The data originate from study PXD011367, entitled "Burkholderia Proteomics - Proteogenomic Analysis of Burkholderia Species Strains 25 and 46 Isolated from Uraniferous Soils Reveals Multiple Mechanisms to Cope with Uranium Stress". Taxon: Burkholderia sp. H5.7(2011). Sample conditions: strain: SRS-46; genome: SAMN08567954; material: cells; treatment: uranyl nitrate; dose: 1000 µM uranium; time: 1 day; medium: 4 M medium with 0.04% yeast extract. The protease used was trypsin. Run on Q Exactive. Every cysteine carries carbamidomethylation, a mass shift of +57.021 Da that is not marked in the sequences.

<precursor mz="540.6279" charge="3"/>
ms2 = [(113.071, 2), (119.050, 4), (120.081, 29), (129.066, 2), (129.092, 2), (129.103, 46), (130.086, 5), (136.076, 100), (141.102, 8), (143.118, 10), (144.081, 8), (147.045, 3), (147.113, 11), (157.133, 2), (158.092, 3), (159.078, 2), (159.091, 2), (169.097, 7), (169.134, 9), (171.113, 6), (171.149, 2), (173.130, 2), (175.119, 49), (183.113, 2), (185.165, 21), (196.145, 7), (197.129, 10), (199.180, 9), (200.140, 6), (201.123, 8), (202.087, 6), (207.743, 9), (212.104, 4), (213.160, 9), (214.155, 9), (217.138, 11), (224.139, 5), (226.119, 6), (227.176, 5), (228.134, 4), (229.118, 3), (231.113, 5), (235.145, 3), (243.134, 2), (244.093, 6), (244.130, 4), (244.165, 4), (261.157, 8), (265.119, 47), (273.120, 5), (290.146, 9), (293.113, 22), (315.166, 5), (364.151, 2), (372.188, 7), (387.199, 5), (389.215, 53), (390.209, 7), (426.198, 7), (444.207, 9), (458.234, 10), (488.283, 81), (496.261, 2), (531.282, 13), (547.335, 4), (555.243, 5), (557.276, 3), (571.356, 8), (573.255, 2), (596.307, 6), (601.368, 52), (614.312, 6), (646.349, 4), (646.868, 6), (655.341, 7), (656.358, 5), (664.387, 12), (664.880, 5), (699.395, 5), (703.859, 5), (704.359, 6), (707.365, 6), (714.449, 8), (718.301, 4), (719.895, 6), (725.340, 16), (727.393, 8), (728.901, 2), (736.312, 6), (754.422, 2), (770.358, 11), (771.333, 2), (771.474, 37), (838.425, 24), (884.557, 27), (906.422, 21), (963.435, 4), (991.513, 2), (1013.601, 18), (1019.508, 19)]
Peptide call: YEADKELGLLVVDR
Estimated probability: 99%
Formula: C72H118N18O24
Calculated mass: 1618.8566 Da
Intensity explained: 60%
Residues whose order the peaks leave open: none
Peak assignments: immonium Y (136.08), y4 (488.28), y3 (389.22), y5 (601.37), y1 (175.12), a2 (265.12), y7 (771.47), y8 (884.56), b2 (293.11), internal LV-CO (185.17), b8 (906.42), b9 (1019.51), y9 (1013.60), y12++ (664.39), internal LG-CO (143.12), y2 (290.15), internal LV (213.16), internal EADK (444.21), internal LL-CO (199.18), y10++ (571.36), y6 (714.45), y3-NH3 (372.19), internal LG (171.11), b6 (736.31), y13-H2O++ (719.90), y2-NH3 (273.12), internal LL (227.18), internal ADK (315.17), internal DK (244.13), b6-H2O (718.30), y1-NH3 (158.09), a9 (991.51), internal EL (243.13), y13++ (728.90), b3 (364.15)